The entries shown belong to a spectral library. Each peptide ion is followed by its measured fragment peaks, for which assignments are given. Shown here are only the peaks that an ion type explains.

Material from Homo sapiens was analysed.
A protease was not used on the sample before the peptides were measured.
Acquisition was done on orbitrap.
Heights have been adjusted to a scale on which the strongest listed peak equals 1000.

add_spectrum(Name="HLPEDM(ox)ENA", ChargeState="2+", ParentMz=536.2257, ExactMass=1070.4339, data={84.045: (205, "imm(E-H2O)"), 86.097: (166, "imm(L/I)"), 87.056: (154, "imm(N)"), 88.040: (77, "imm(D)"), 102.056: (240, "imm(E)"), 110.072: (634, "imm(H)"), 187.072: (171, "y2-NH3"), 204.098: (132, "y2"), 223.156: (501, "a2"), 251.151: (1000, "b2"), 296.641: (63, "b5++"), 342.131: (126, "internal PED"), 361.153: (117, "b6-H2O++"), 370.158: (172, "b6++"), 477.244: (158, "b4"), 574.262: (77, "b5-H2O"), 592.273: (495, "b5"), 618.207: (122, "internal PEDM(ox)E"), 739.308: (283, "b6"), 868.342: (110, "b7")})
Conf.: 0.99

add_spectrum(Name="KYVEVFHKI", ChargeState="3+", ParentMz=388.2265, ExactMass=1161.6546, data={84.045: (42, "imm(E-H2O)"), 84.081: (313, "imm(K-NH3)"), 86.097: (540, "imm(L/I)"), 102.056: (56, "imm(E)"), 110.072: (206, "imm(H)"), 120.081: (276, "imm(F)"), 132.102: (15, "y1"), 136.076: (1000, "imm(Y)"), 201.124: (35, "internal VE-CO"), 229.119: (23, "internal VE"), 235.145: (243, "internal YV-CO"), 243.171: (38, "y2-NH3"), 247.144: (24, "internal VF"), 260.198: (97, "y2"), 263.140: (45, "internal YV"), 266.162: (51, "internal HK"), 275.140: (20, "b2-NH3"), 374.209: (25, "b3-NH3"), 391.233: (17, "b3"), 397.258: (55, "y3"), 503.254: (22, "b4-NH3"), 520.278: (18, "b4"), 544.325: (28, "y4"), 643.395: (16, "y5"), 772.432: (22, "y6")})
Conf.: 0.99

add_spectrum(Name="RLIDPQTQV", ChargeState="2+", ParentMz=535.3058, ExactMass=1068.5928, data={74.059: (74, "imm(T)"), 84.045: (126, "imm(Q-NH3)"), 86.097: (119, "imm(L/I)"), 101.072: (109, "imm(Q)"), 226.120: (84, "internal PQ"), 228.135: (149, "y2-H2O"), 229.118: (104, "y2-NH3"), 246.144: (55, "y2"), 270.193: (26, "b2"), 298.184: (29, "b5++"), 309.158: (64, "internal PQT-H2O"), 327.167: (27, "internal PQT"), 330.166: (37, "y3-NH3"), 347.191: (31, "y3"), 355.281: (32, "a3"), 383.278: (84, "b3"), 467.756: (26, "b8-H2O++"), 481.277: (38, "b4-NH3"), 498.305: (1000, "b4"), 572.295: (43, "y5"), 595.360: (70, "b5"), 695.421: (112, "a6"), 706.387: (26, "b6-NH3"), 723.415: (352, "b6"), 796.467: (47, "a7"), 806.456: (305, "b7-H2O"), 824.463: (80, "b7")})
Conf.: 0.99

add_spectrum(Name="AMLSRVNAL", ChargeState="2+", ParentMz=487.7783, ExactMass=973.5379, data={72.082: (224, "imm(V)"), 86.097: (1000, "imm(L/I)"), 104.053: (101, "imm(M)"), 132.102: (231, "y1"), 173.129: (179, "internal LS-CO"), 175.090: (969, "a2"), 201.124: (47, "internal LS"), 203.086: (395, "b2"), 203.139: (102, "y2"), 316.167: (48, "b3"), 559.300: (84, "b5"), 572.359: (64, "y5"), 641.371: (110, "y6-H2O"), 642.358: (82, "y6-NH3"), 658.367: (38, "b6"), 659.383: (661, "y6"), 754.456: (45, "y7-H2O"), 755.437: (88, "y7-NH3"), 772.470: (896, "y7"), 843.466: (43, "b8")})
Conf.: 0.99

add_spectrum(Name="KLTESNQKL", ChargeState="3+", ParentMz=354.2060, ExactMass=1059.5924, data={74.060: (78, "imm(T)"), 84.045: (272, "imm(E-H2O)"), 84.082: (1000, "imm(K-NH3)"), 86.097: (575, "imm(L/I)"), 87.056: (150, "imm(N)"), 101.108: (55, "a1"), 102.056: (174, "imm(E)"), 132.103: (205, "y1"), 224.176: (55, "b2-H2O"), 225.160: (59, "b2-NH3"), 242.187: (153, "b2"), 260.198: (172, "y2"), 325.225: (67, "b3-H2O"), 343.236: (152, "b3"), 370.247: (90, "y3-H2O"), 371.230: (180, "y3-NH3"), 388.259: (43, "y3"), 454.266: (55, "b4-H2O"), 472.279: (82, "b4"), 485.275: (65, "y4-NH3"), 502.298: (64, "y4"), 541.300: (45, "b5-H2O"), 911.505: (84, "b8-H2O")})
Conf.: 0.99